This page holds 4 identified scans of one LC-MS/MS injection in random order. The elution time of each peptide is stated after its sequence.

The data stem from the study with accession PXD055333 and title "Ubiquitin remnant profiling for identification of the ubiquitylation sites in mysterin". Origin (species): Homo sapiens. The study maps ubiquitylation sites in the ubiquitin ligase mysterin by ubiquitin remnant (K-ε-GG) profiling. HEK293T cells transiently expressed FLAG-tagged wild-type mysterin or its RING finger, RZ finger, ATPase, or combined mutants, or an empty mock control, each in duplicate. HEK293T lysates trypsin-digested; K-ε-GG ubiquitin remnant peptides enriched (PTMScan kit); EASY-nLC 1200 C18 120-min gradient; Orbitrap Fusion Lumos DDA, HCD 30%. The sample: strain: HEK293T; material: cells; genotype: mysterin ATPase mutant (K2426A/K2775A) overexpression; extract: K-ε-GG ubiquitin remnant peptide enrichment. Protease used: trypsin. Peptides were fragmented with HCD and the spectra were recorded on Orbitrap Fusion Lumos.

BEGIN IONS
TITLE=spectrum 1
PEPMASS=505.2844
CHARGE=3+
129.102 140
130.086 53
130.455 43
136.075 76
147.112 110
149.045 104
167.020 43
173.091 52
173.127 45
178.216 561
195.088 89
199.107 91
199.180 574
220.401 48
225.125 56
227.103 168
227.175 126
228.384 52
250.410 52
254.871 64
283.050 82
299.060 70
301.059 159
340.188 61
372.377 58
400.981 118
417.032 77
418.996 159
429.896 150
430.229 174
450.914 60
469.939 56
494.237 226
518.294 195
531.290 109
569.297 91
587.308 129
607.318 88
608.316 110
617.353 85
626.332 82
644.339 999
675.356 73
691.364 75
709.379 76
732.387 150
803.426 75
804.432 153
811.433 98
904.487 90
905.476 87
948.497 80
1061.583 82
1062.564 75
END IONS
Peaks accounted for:
y1 +K	147.112
y5	569.297
y6 +K(+114.04)	811.433
y7 +H	948.497
y8 +L	1061.583
y8++	531.290
y10++ +PE	644.339
y10+++	429.896
b2 +LL	227.175
y1-H2O	129.102
y1-NH3	130.086
y9-NH3++	587.308
b11-H2O++	675.356
a2	199.180
internal LPE	340.188
imm Y	136.075
y10+++ isotope	430.229
Leading candidate: LLPELHK(+114.04)TGTYK
ID confidence: 0.99
RT: 47.5 min

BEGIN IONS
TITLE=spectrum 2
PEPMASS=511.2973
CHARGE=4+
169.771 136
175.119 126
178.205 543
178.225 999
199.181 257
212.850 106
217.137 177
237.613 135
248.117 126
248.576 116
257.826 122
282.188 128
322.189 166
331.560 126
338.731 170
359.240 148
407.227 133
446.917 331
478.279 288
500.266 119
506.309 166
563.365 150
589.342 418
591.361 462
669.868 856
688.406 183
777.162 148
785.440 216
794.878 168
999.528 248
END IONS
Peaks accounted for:
y1 +R	175.119
y3 +LA	359.240
y4 +F	506.309
y5++ +H	322.189
y7 +AA	785.440
y9 +DV	999.528
y9++	500.266
y11++ +PK(+114.04)	669.868
y11+++	446.917
b4	478.279
b5 +I	591.361
a2	199.181
a5	563.365
Leading candidate: LLHNILPK(+114.04)DVAAHFLAR
ID confidence: 0.99
RT: 74.1 min

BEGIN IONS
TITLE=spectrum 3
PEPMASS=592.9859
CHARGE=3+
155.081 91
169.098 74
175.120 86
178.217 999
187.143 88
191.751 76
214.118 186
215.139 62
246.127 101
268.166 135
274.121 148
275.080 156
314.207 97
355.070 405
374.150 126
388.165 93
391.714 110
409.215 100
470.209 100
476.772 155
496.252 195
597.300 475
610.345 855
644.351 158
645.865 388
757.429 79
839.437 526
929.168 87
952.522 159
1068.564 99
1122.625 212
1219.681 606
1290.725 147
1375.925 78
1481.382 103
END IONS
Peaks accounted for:
y1 +R	175.120
y3 +FS	409.215
y4 +S	496.252
y5 +T	597.300
y6 +K(+114.04)	839.437
y7 +I	952.522
y9 +GL	1122.625
y10 +P	1219.681
y10++	610.345
y11 +A	1290.725
y11++	645.865
b2 +VN	214.118
b3 +C(+57.02)	374.150
b4-NH3	470.209
internal PG	155.081
internal AP	169.098
internal C(+57.02)L-CO	246.127
internal PGL	268.166
internal C(+57.02)L	274.121
internal NC(+57.02)	275.080
internal NC(+57.02)L	388.165
Leading candidate: VNC(+57.02)LAPGLIK(+114.04)TSFSR
ID confidence: 0.99
RT: 67.2 min

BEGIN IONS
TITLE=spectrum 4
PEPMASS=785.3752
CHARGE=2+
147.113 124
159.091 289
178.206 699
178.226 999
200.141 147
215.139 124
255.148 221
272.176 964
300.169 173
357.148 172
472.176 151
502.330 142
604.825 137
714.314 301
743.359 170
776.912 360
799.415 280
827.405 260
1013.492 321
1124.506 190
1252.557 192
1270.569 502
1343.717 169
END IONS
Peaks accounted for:
y3 +HNS	357.148
y4 +D	472.176
y5 +K(+114.04)	714.314
y6 +I	827.405
y7 +W	1013.492
y9 +EQ	1270.569
b2 +WI	300.169
b5 +EQW	743.359
y8-NH3	1124.506
y9-H2O	1252.557
a2	272.176
imm W	159.091
Leading candidate: WIEQWIK(+114.04)DHNS
ID confidence: 0.99
RT: 67.8 min